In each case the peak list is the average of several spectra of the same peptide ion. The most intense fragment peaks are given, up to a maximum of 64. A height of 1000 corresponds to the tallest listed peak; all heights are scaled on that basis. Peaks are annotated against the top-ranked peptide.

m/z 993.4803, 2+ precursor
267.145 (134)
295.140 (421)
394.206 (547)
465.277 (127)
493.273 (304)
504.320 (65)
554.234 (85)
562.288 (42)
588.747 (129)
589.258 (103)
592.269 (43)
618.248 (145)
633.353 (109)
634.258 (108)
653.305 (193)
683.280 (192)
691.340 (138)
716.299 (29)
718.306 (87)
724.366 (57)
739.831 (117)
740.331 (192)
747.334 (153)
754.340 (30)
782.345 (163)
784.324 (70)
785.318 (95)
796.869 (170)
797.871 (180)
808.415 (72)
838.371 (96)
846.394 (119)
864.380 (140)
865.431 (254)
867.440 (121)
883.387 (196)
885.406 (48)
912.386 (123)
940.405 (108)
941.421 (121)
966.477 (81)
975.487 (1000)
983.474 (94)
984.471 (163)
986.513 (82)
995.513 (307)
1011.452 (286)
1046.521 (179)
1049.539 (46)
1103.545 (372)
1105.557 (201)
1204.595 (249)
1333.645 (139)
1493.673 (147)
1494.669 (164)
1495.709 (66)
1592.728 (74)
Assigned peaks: 504.320: y4, 633.353: y5, 975.487: y8, 1046.521: y9, 1103.545: y10, 1204.595: y11, 1333.645: y12, 1493.673: y13, 747.334: y13(2+), 1592.728: y14, 796.869: y14(2+), 846.394: y15(2+), 295.140: b2, 394.206: b3, 493.273: b4, 653.305: b5, 782.345: b6, 883.387: b7, 940.405: b8, 1011.452: b9, 267.145: a2, 465.277: a4, 754.340: a6, 984.471: parent-H2O(2+), 716.299: internal PNMEML, 941.421: b8 isotope, 1494.669: y13 isotope
Candidate sequences:
1) FFVVC[Carbamidomethyl]ETGAPNMEMLLK: high, 99%
Monoisotopic mass: 1984.9461 Da | Matched intensity: 62% | Bond coverage: 10 of 16

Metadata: The sample analysed here came from Zea mays. Spectra were acquired by CID fragmentation.